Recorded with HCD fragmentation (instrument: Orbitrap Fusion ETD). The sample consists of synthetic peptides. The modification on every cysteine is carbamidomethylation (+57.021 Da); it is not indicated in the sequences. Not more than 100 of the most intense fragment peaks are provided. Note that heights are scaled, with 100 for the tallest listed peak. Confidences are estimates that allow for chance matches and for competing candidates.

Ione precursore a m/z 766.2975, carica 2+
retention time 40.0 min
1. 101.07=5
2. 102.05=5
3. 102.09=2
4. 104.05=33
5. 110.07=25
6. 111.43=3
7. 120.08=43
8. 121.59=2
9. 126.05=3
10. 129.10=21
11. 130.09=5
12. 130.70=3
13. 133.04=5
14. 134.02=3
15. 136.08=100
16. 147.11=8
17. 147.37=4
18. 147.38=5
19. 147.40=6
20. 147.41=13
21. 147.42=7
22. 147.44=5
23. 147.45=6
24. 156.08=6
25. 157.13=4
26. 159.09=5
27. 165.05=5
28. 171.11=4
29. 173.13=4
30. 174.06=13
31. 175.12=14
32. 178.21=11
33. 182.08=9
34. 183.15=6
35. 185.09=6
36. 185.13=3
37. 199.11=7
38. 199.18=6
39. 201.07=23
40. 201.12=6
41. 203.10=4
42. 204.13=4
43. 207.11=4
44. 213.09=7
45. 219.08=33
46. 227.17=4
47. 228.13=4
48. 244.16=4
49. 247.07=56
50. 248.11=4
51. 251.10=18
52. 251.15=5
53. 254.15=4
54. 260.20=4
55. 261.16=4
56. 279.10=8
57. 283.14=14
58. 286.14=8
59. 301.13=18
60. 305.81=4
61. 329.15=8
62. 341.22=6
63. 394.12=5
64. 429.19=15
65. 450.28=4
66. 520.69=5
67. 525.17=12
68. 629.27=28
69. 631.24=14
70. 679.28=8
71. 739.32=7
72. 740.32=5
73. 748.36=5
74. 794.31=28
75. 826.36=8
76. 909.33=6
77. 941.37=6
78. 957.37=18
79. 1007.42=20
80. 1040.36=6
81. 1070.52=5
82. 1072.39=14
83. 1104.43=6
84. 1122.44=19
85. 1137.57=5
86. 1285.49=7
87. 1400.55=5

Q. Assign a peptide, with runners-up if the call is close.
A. MDYDSYQHYFY
Estimated probability: 0.99
Not ruled out: none

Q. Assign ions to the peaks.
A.
y1+ +Y: 182.08
y2+ +F: 329.15
y4+ +HY: 629.27
y7+ +SYQ: 1007.42
y8+ +D: 1122.44
y9+ +Y: 1285.49
y10+ +D: 1400.55
b2+ +MD: 247.07
b4+ +YD: 525.17
b8+: 1040.36
b8++: 520.69
y5-NH3+: 740.32
y8-H2O+: 1104.43
a2+: 219.08
int. SY: 251.10
int. DY: 279.10
int. HY: 301.13
int. DYD: 394.12
int. YQH: 429.19
imm Q: 101.07
imm M: 104.05
imm H: 110.07
imm F: 120.08
imm Y: 136.08

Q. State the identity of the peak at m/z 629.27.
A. The signal at m/z 629.27 is annotated y4+: the last 4 residues (HYFY), charge 1+.